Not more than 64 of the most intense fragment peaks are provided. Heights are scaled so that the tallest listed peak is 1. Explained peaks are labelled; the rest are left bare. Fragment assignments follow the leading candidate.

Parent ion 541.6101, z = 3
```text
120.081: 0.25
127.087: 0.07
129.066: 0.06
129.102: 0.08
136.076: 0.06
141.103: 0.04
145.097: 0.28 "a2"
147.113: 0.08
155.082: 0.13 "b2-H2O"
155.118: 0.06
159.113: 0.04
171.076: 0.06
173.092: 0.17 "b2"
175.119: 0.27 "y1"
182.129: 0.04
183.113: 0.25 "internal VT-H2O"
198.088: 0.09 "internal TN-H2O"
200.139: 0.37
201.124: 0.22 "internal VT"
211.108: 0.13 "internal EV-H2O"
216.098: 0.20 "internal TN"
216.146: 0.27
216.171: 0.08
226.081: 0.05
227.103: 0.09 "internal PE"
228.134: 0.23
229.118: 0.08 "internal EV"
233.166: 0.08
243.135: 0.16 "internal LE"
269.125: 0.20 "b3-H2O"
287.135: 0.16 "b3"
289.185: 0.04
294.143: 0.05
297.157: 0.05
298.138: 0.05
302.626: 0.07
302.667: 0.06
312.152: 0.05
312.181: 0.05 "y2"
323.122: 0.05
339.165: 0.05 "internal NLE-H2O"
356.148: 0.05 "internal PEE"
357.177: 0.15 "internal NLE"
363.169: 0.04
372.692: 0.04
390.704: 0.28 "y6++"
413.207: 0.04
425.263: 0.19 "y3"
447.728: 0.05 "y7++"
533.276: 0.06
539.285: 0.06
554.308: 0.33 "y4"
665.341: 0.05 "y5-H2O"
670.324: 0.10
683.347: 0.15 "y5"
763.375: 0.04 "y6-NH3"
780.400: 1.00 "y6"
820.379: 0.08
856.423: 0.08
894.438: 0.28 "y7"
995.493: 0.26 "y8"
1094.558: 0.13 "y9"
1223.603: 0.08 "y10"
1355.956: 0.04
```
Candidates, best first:
1. ATNLEVTNPEELHR - 99%
Theoretical neutral mass: 1621.8060 Da
Precursor error: +1.5 ppm
Share of listed intensity explained: 66%
Bond coverage: 12 of 13
Neutral mass: 1621.808 Da
Residues the ladder does not order: A1-T2
Apparently also in the isolation window: QVSVMSYAAK (2+), giving y1 147.113; b2 228.134; y3 289.185; y5 539.285; y6 670.324; y8 856.423

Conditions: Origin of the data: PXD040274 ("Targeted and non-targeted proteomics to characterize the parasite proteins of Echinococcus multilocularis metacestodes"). The sample was sourced from Echinococcus multilocularis. Recorded for this sample: material: metacestode vesicle tissue; method: nanoLC C18, Q Exactive, data-dependent label-free. Digest: trypsin. For these spectra the fragmentation method was HCD.